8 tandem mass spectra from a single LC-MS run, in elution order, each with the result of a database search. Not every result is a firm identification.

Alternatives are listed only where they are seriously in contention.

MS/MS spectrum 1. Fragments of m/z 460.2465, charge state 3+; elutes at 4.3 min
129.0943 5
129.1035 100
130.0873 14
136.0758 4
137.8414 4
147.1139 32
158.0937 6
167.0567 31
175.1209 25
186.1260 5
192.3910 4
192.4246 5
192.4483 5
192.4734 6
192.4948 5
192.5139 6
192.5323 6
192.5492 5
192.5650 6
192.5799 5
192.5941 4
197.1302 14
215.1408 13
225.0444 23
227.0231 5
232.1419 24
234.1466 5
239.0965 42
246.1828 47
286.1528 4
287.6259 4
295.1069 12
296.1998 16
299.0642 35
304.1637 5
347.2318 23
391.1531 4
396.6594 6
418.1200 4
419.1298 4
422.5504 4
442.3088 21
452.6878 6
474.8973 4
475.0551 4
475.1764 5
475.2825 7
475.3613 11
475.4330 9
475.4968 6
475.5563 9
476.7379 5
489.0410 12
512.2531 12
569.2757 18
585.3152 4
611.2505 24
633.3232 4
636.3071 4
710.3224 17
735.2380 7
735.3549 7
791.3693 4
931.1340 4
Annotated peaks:
y1	175.1209
y5	611.2505
y2	232.1419
y11++	569.2757
y6	710.3224
y10++	512.2531
y1-NH3	158.0937
y9++	476.7379
y12+++	422.5504
y12++	633.3232
Best match: IKNAGGKVTM[+31.9898]DGR
Assignment confidence: probable, 90%
Calculated monoisotopic mass: 1377.7034 Da
Precursor mass error: +10.3 ppm
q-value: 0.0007

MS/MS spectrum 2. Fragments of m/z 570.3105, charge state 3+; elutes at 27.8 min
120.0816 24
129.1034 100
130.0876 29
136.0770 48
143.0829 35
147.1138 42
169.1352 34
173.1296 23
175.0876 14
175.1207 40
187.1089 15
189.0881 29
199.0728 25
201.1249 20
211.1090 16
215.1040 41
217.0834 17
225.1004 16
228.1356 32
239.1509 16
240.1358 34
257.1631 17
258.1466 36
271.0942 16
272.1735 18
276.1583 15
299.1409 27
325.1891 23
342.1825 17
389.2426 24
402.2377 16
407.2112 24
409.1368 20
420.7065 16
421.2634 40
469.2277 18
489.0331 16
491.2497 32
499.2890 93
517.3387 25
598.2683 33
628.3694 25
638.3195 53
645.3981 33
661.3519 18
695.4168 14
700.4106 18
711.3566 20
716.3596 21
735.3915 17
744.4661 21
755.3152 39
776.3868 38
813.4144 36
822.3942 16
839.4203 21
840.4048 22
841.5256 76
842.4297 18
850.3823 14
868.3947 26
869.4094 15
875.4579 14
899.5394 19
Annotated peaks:
y1-H2O	129.1034
internal QKLE	499.2890
y7	841.5256
y1	147.1138
y7++	421.2634
b7	755.3152
y2-H2O	258.1466
b2	143.0829
y5	645.3981
y1-NH3	130.0876
b8	868.3947
y5-NH3	628.3694
y4	517.3387
y3	389.2426
internal PVQ	325.1891
a8	840.4048
y6	744.4661
y2	276.1583
internal PVQKLE	695.4168
b8-H2O	850.3823
Best match: AAESHW[+15.9949]GLPVQKLEK
Assignment confidence: possible, 55%
Competing matches: AAESH[+15.9949]WGLPVQKLEK (unlikely, 15%)

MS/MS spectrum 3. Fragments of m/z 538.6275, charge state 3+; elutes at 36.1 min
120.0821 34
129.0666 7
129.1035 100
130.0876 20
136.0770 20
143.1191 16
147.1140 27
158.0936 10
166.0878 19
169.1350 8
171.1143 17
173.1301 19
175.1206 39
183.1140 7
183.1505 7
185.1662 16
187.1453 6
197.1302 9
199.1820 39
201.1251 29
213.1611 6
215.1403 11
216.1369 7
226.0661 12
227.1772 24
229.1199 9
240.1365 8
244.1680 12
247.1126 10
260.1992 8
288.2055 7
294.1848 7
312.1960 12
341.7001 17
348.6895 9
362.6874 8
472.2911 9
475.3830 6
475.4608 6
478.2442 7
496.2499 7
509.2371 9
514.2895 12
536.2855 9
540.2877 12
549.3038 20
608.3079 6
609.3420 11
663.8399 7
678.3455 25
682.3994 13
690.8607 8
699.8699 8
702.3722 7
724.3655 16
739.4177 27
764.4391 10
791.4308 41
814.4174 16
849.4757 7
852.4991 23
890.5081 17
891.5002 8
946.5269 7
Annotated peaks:
y7	791.4308
y1	175.1206
y6	678.3455
y5	549.3038
y3-H2O++	166.0878
y8	890.5081
b6	724.3655
y9++	514.2895
y1-NH3	158.0936
internal EELH	509.2371
y12++	699.8699
y12-H2O++	690.8607
b6++	362.6874
b2	216.1369
Best match: SKEELHVLESLSSR
Assignment confidence: confident, 99%
Calculated monoisotopic mass: 1612.8420 Da
Precursor mass error: +11.5 ppm
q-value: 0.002

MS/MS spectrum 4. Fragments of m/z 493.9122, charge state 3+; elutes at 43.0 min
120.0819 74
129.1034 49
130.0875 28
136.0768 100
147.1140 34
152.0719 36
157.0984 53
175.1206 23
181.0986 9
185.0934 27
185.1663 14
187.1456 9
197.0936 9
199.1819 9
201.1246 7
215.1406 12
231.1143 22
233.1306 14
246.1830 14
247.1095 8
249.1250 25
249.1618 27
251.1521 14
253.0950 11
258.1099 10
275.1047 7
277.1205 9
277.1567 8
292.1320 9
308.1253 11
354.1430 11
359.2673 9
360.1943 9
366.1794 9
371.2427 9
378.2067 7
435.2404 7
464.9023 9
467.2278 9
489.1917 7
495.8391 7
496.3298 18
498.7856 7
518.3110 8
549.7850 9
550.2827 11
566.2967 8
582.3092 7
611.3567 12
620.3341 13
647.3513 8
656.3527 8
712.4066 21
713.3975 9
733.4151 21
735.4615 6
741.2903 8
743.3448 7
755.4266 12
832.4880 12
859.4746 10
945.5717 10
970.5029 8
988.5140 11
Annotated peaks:
imm Y	136.0768
imm F	120.0819
y1-H2O	129.1034
y1	147.1140
y1-NH3	130.0875
y6	712.4066
y4	496.3298
y2	246.1830
y5	611.3567
internal TDH	354.1430
y8	988.5140
y9-NH3++	550.2827
y7	859.4746
y11+++	464.9023
internal DHL	366.1794
internal TDHL	467.2278
y3	359.2673
y9-H2O++	549.7850
y8-H2O	970.5029
Best match: SP[+15.9949]YQEFTDHLVK
Assignment confidence: unlikely, 35%

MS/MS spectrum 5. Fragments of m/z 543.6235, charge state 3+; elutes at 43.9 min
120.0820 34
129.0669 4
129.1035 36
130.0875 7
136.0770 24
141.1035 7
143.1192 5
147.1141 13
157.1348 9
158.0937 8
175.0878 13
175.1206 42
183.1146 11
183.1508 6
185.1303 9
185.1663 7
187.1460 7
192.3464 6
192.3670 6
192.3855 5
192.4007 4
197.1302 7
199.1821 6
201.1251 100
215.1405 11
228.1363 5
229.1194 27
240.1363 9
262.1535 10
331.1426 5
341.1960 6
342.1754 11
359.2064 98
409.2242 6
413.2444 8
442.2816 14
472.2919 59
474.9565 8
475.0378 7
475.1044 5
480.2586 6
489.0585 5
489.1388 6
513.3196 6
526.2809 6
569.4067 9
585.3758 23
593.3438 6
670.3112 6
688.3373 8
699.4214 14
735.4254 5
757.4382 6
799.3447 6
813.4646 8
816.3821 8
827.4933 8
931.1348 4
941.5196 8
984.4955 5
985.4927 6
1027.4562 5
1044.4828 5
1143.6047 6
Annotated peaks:
a2	201.1251
y3	359.2064
y4	472.2919
y1	175.1206
b2	229.1194
y5	585.3758
y6	699.4214
y2	262.1535
y7	813.4646
b5	688.3373
y1-NH3	158.0937
y8	941.5196
y3-H2O	341.1960
y9	1143.6047
y4-NH3++	228.1363
b8	1044.4828
internal W[+15.9949]Q	331.1426
b8-NH3	1027.4562
Best match: DLEKW[+15.9949]QNNLLPSR
Assignment confidence: probable, 90%
Calculated monoisotopic mass: 1627.8318 Da
Precursor mass error: +10.3 ppm
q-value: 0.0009

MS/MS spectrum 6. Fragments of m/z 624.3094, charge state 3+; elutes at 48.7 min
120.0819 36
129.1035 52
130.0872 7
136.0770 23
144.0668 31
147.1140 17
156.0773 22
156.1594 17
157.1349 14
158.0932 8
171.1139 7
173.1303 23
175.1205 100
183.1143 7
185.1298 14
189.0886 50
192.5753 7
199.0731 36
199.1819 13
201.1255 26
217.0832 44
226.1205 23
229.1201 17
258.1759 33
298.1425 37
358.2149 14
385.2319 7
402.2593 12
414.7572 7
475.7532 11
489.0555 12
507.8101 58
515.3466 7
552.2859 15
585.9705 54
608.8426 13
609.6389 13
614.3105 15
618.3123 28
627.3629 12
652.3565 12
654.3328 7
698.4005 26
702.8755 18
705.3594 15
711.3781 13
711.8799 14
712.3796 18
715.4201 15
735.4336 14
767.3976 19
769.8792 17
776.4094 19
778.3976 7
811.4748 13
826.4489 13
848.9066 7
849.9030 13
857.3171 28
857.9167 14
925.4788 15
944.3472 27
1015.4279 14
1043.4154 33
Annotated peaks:
y1	175.1205
y9++	507.8101
b10	1043.4154
y4++	258.1759
prec-H2O+++	618.3123
b8	857.3171
b9	944.3472
y6-NH3	698.4005
y14++	767.3976
y13++	702.8755
y6	715.4201
a10	1015.4279
y6++	358.2149
y7-NH3	811.4748
y11++	608.8426
y3	402.2593
y12++	652.3565
y5-NH3	627.3629
y1-NH3	158.0932
b16++	848.9066
y4	515.3466
y7++	414.7572
y3-NH3	385.2319
Best match: DTVETSSDSVIAEIARR plus a sodium ion in place of a proton (+21.982 Da), site not determined
Assignment confidence: probable, 90%

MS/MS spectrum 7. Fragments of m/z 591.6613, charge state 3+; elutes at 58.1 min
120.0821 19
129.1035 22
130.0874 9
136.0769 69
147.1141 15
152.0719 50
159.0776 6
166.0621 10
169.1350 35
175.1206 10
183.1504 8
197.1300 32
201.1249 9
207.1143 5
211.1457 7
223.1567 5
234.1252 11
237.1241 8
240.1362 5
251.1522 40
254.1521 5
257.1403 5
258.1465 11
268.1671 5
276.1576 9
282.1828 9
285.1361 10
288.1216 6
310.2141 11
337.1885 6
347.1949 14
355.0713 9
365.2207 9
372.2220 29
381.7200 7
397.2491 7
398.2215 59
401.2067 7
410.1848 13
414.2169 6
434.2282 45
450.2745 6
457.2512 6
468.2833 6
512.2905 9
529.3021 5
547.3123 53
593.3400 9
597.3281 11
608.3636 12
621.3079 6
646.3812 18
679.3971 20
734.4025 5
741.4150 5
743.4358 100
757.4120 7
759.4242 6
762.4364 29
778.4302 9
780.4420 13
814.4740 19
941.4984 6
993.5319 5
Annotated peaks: none made
Best match: none found

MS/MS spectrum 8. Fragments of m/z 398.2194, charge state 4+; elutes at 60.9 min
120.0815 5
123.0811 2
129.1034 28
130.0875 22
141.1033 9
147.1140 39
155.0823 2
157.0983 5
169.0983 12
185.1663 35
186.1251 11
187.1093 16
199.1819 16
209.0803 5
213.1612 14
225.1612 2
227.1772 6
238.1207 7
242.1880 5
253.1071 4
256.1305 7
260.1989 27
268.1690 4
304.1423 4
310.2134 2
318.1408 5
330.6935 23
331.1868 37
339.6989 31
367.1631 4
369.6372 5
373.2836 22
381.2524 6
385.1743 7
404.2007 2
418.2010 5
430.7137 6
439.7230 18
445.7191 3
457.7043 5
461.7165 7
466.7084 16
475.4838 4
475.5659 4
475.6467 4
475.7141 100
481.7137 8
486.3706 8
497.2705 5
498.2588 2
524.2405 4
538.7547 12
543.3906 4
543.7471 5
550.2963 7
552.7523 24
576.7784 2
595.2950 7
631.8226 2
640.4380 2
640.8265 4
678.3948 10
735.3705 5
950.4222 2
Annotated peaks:
y1	147.1140
a2	185.1663
y1-H2O	129.1034
y2	260.1989
y3	373.2836
y1-NH3	130.0875
b2	213.1612
y4	486.3706
internal PAS-H2O	238.1207
internal PAS	256.1305
b4	381.2524
y2-H2O	242.1880
y12++	640.8265
y5	543.3906
internal PGL	268.1690
y12-H2O++	631.8226
b9	950.4222
y6	640.4380
b3	310.2134
Best match: VLPASELSDPGLLLK + a calcium ion in place of two protons (+37.947 Da) (site open)
Assignment confidence: probable, 90%

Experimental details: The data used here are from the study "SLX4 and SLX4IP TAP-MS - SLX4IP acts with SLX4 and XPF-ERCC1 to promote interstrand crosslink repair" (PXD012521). The specimen is from Homo sapiens. Streptavidin then S-protein bead tandem affinity purification from HEK293T lysates; SDS-PAGE, in-gel trypsin digestion; nanoLC (Reprosil C18, 75-min gradient) on Q Exactive Plus, data-dependent MS/MS. The sample: strain: HEK293T; material: cells; genotype: stable expression of C-terminal SFB-tagged SLX4IP; treatment: untreated; extract: tandem affinity purification (streptavidin and S-protein beads). The peptides result from digestion with trypsin. Method used for fragmentation: HCD.